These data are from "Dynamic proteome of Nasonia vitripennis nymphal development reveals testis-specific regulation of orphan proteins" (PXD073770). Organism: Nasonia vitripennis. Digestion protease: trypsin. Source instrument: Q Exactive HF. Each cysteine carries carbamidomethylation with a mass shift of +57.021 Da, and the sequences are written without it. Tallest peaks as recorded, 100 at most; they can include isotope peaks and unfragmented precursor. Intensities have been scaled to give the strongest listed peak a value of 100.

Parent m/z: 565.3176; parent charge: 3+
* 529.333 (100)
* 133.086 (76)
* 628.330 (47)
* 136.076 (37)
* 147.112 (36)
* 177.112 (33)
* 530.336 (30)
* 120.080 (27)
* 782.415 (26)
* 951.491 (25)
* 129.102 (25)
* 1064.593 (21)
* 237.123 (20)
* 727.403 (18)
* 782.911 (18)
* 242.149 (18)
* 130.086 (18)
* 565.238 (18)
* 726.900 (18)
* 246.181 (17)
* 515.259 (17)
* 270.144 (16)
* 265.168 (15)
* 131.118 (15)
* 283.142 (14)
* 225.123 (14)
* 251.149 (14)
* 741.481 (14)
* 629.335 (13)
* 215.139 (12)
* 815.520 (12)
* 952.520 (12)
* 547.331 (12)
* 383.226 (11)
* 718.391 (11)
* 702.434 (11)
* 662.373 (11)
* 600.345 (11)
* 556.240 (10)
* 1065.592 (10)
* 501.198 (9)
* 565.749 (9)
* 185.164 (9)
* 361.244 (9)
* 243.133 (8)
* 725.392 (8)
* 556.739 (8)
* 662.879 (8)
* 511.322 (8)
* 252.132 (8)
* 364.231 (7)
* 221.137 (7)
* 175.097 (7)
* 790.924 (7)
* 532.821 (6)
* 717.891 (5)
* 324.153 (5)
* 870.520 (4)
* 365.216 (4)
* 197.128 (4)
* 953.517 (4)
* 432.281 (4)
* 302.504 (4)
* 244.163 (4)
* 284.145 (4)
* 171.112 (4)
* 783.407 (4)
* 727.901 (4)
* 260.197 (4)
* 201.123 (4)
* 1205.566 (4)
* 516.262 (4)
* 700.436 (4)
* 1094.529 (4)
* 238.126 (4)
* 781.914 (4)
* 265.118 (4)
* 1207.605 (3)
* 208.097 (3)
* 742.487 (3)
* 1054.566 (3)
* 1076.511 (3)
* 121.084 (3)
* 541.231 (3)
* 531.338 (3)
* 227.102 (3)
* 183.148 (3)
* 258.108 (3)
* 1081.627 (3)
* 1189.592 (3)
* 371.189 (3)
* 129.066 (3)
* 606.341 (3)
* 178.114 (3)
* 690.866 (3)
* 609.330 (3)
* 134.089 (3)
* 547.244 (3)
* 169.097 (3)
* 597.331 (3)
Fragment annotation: 147.11 y1 +K | 246.18 y2 +V | 702.43 y6 | 815.52 y7 +I | 1081.63 y9 +EH | 662.37 y11²⁺ +LE | 726.90 y12²⁺ +E | 790.92 y13²⁺ +Q | 242.15 b2 +IQ | 371.19 b3 +E | 129.10 y1-H2O | 130.09 y1-NH3 | 1064.59 y9-NH3 | 597.33 y10-NH3²⁺ | 717.89 y12-H2O²⁺ | 718.39 y12-NH3²⁺ | 781.91 y13-H2O²⁺ | 782.42 y13-NH3²⁺ | 225.12 b2-NH3 | 1205.57 b10-NH3 | 662.88 y11²⁺ 13C | 727.40 y12²⁺ 13C | 727.90 y12²⁺ 13C2 | 782.91 y13-NH3²⁺ 13C | 783.41 y13-NH3²⁺ 13C2 | 1065.59 y9-NH3 13C
Possible identities:
  IQELEEHIETLLVK	0.99
Molecular formula: C76H128N18O25
Matched intensity: 28%
Cleavages seen: 8 of 13
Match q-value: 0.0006
From protein: Paramyosin (100114679, A0A7M7H8N9)
Taxon: Nasonia vitripennis
Neutral mass: 1692.931 Da
Residues whose order the peaks leave open: L4-E5, E6-H7, E9-L12
Probably co-isolated: TYLHLPPEIVPATLK/3 at m/z 564.66, with 260.20 y2 | 265.12 b2 | 361.24 y3 | 432.28 y4 | 515.26 b4 | 529.33 y5 | 725.39 b6 | 741.48 y7 | 951.49 b8